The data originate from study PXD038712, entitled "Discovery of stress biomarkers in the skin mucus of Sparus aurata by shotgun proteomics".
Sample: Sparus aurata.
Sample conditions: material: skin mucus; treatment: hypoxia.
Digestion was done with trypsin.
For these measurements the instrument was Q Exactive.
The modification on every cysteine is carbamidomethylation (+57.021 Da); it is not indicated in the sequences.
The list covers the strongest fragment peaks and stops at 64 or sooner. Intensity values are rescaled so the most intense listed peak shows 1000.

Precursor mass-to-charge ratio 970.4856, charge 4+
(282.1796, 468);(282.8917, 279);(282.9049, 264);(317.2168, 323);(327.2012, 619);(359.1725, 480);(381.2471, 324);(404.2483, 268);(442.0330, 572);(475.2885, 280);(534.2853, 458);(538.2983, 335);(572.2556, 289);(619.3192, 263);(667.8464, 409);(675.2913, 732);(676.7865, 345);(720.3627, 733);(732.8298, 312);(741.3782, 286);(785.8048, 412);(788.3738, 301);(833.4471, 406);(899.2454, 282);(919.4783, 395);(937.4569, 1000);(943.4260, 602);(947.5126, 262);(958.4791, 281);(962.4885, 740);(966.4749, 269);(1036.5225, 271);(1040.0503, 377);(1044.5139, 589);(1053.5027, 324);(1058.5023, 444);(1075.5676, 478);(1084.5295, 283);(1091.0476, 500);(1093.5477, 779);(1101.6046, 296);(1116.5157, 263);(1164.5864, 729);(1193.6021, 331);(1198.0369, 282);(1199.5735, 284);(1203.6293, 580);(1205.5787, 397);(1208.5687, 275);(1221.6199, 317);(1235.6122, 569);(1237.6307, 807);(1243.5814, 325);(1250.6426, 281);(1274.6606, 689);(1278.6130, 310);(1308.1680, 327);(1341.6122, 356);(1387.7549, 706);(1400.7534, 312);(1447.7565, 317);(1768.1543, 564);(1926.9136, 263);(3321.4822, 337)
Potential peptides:
1. LVNLGCAMGHPSFVMSNSFTNQVLAQIELWTNTAK 90%
Mass error: +4.6 ppm; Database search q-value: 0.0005; Protein's organism: Sparus aurata; Observed mass: 3877.913 Da
Identified fragments: [(534.2853, "y5"), (720.3627, "y6"), (833.4471, "y7"), (962.4885, "y8"), (1075.5676, "y9"), (1203.6293, "y10"), (1274.6606, "y11"), (1387.7549, "y12"), (327.2012, "b3"), (943.4260, "b18-NH3^2+")]